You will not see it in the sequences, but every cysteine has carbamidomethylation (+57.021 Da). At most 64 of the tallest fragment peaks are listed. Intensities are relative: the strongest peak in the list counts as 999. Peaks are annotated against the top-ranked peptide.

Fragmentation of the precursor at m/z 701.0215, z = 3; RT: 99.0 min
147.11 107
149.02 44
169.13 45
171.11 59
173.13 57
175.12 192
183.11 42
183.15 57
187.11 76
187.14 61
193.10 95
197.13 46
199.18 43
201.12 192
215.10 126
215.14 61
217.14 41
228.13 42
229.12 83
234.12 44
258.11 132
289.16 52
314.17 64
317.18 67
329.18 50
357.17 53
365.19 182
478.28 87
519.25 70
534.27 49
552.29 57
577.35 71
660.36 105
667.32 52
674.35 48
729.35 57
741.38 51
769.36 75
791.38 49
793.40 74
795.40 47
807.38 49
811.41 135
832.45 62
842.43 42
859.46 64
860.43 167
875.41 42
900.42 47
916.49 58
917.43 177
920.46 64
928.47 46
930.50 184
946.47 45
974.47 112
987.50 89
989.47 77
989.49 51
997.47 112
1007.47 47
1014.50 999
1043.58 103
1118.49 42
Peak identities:
  175.12 y1 +R
  289.16 y2 +N
  519.25 y4 +TE
  860.43 y7 +NNL
  917.43 y8 +G
  1014.50 y9 +P
  228.13 b2 +LN
  365.19 b3 +H
  478.28 b4 +I
  577.35 b5 +V
  811.41 b7 +SM[Oxidation]
  974.47 b8 +Y
  842.43 b15++
  729.35 y6-NH3
  900.42 y8-NH3
  997.47 y9-NH3
  928.47 y16-H2O++
  793.40 b7-H2O
  187.11 int VS
  187.14 int LT-CO
  197.13 int LT-H2O
  215.14 int LT
  329.18 int NLT
Candidate sequences:
1. LNHIVSM[Oxidation]YIPGNNLTENR, probability 0.99
Elemental formula: C90H145N27O29S
Calculated mass: 2100.0422 Da
Error: +0.2 ppm
Intensity explained: 51%
Source protein: DUF5736 domain-containing protein (A0A3Q0KQF3)
Location: 48-65
Observed mass: 2100.043 Da

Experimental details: organism=Schistosoma mansoni. Experimental condition: material: male head; time: adult, 45 days after mouse infection; sex: male. Protein cleavage by trypsin.